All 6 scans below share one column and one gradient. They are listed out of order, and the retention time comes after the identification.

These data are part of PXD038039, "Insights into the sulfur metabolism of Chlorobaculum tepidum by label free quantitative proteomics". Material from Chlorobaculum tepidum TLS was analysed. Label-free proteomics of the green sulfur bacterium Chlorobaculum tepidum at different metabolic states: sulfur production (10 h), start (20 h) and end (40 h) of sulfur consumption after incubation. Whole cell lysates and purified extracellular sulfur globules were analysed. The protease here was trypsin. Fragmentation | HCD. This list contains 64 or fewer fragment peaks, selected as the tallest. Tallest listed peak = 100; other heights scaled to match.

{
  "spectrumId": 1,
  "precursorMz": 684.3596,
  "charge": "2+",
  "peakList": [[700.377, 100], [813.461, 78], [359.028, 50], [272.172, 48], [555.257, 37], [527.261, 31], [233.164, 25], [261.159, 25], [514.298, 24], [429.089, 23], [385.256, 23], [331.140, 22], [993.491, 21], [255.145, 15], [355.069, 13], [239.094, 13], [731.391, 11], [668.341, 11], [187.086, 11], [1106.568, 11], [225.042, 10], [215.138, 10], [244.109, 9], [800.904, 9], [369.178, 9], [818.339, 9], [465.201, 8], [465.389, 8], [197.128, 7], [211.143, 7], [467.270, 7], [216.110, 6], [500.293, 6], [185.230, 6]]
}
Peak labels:
272.172,y2
385.256,y3
514.298,y4
700.377,y5
813.461,y6
369.178,b4
555.257,b5
668.341,b6
255.145,y2-NH3
197.128,a2
527.261,a5
211.143,IP internal
244.109,GW internal
331.140,SGW internal
Peptide: [-17.0265]-QISGWLWEIPR (very high)
Eluted at 182.5 min

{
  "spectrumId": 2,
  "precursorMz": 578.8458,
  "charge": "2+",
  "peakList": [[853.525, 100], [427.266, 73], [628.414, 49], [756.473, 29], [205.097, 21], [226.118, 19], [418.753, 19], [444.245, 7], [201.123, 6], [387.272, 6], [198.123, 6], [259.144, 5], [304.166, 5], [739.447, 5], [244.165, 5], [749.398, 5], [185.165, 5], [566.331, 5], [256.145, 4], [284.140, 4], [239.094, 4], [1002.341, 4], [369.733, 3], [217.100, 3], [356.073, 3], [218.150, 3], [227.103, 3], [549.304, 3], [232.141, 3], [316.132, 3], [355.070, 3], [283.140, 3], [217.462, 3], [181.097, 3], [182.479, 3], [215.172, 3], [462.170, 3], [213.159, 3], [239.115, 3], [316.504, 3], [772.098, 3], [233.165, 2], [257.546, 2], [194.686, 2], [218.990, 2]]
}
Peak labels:
387.272,y3
628.414,y6
756.473,y7
853.525,y8
427.266,y8++
205.097,b2
304.166,b3
739.447,y7-NH3
418.753,y8-NH3++
185.165,LV-CO internal
198.123,PQ-CO internal
213.159,LV internal
226.118,PQ internal
283.140,PQG internal
566.331,PQGALV internal
Peptide: FGVPQGALVIR (very high)
Eluted at 123.6 min

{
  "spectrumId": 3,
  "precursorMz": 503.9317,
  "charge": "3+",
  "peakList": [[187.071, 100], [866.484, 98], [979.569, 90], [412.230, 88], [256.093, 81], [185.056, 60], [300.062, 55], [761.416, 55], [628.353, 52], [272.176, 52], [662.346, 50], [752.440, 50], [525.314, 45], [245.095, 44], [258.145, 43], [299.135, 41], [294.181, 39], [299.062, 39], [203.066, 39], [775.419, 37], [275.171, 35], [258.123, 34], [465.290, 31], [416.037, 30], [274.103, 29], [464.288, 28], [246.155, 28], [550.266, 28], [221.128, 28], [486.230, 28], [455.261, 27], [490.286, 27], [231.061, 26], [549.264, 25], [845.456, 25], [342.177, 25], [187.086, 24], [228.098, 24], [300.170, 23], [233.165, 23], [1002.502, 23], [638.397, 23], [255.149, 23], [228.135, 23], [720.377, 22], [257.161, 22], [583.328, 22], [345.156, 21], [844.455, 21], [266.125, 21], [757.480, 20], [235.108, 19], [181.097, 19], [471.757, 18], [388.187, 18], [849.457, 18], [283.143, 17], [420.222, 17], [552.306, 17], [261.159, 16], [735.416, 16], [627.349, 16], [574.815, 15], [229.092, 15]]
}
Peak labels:
275.171,y2
412.230,y3
525.314,y4
638.397,y5
752.440,y6
866.484,y7
979.569,y8
490.286,y8++
583.328,y9++
187.071,b2
274.103,b3
257.161,y2-H2O
258.145,y2-NH3
735.416,y6-NH3
849.457,y7-NH3
574.815,y9-NH3++
256.093,b3-H2O
342.177,LNN internal
345.156,SAW internal
455.261,LNNL internal
Peptide: ADSAWLNNLLHQK (very high)
Eluted at 133.5 min

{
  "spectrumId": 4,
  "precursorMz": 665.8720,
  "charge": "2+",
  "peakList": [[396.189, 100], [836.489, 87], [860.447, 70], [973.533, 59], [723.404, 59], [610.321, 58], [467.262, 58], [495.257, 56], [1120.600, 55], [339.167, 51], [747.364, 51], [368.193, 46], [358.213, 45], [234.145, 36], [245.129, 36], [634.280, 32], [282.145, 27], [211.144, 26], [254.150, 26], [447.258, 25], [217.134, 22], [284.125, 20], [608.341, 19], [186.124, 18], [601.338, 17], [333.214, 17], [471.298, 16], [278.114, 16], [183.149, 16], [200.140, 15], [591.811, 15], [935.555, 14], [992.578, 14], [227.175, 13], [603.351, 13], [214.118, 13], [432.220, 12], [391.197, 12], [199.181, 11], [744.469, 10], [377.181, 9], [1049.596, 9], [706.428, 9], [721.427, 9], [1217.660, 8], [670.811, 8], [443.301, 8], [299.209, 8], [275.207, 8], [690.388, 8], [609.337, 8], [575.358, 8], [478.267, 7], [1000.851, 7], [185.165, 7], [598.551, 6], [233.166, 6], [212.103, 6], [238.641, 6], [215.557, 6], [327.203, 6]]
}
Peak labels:
234.145,y2
333.214,y3
447.258,y4
610.321,y5
723.404,y6
836.489,y7
935.555,y8
992.578,y9
1049.596,y10
282.145,b3
339.167,b4
396.189,b5
495.257,b6
608.341,b7
721.427,b8
254.150,a3
368.193,a5
467.262,a6
186.124,NV-CO internal
199.181,LL-CO internal
214.118,NV internal
227.175,LL internal
278.114,YN internal
327.203,IGGV internal
377.181,YNV internal
391.197,LYN internal
Peptide: [-17.0265]-QGIGGVLLYNVSK (very high)
Eluted at 152.8 min

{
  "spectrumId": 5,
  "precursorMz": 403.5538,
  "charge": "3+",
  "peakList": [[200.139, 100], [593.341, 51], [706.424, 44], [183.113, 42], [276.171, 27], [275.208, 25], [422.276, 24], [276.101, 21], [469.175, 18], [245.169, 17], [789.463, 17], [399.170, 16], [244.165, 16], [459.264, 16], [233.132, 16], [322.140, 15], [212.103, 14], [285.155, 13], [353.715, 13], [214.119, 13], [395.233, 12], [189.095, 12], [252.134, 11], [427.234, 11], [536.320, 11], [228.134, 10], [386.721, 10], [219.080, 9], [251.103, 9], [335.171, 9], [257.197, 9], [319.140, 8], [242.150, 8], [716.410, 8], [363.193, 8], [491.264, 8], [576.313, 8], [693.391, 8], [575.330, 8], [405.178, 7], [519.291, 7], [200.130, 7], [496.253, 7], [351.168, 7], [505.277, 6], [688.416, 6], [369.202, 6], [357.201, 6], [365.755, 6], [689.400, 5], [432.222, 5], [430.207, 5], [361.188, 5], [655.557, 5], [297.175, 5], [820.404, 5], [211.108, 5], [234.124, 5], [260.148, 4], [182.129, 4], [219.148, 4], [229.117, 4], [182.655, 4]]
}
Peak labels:
275.208,y2
422.276,y3
536.320,y4
593.341,y5
297.175,y5++
706.424,y6
353.715,y6++
427.234,y7++
491.264,y9++
228.134,b2
285.155,b3
257.197,y2-H2O
519.291,y4-NH3
260.148,y4-NH3++
576.313,y5-NH3
689.400,y6-NH3
789.463,y7-CH4SO
395.233,y7-CH4SO++
459.264,y9-CH4SO++
211.108,b2-NH3
200.139,a2
219.080,AM[+15.9949] internal
242.150,LGA internal
276.101,GAM[+15.9949] internal
276.171,FK internal
319.140,GNF internal
432.222,LGNF internal
Peptide: NLGAM[+15.9949]LGNFKK (very high)
Eluted at 81.9 min

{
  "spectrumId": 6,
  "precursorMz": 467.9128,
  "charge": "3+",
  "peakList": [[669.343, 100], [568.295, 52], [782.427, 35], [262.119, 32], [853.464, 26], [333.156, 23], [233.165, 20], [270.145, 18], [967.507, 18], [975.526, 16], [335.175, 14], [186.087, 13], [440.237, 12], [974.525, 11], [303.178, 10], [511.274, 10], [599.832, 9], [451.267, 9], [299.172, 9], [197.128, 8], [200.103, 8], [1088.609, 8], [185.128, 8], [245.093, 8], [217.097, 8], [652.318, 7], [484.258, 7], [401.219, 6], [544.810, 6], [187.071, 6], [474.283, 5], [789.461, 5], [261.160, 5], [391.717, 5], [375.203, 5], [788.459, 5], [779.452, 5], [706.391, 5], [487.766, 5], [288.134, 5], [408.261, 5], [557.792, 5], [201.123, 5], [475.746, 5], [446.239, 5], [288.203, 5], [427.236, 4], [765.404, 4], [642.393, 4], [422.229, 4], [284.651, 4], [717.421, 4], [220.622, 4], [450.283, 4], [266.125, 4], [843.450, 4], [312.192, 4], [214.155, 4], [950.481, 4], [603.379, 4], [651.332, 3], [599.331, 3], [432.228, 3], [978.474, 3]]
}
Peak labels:
303.178,y2
440.237,y3
220.622,y3++
511.274,y4
568.295,y5
284.651,y5++
669.343,y6
335.175,y6++
782.427,y7
391.717,y7++
853.464,y8
427.236,y8++
967.507,y9
484.258,y9++
557.792,y10++
422.229,y3-H2O
651.332,y6-H2O
652.318,y6-NH3
765.404,y7-NH3
950.481,y9-NH3
475.746,y9-NH3++
270.145,b3-H2O
185.128,AL internal
186.087,NA internal
201.123,SL internal
233.165,LF-CO internal
261.160,LF internal
262.119,FN internal
266.125,HQ internal
299.172,NAL internal
333.156,FNA internal
375.203,LFN internal
446.239,LFNA internal
Peptide: SSLFNALTGAHQR (very high)
Eluted at 110.2 min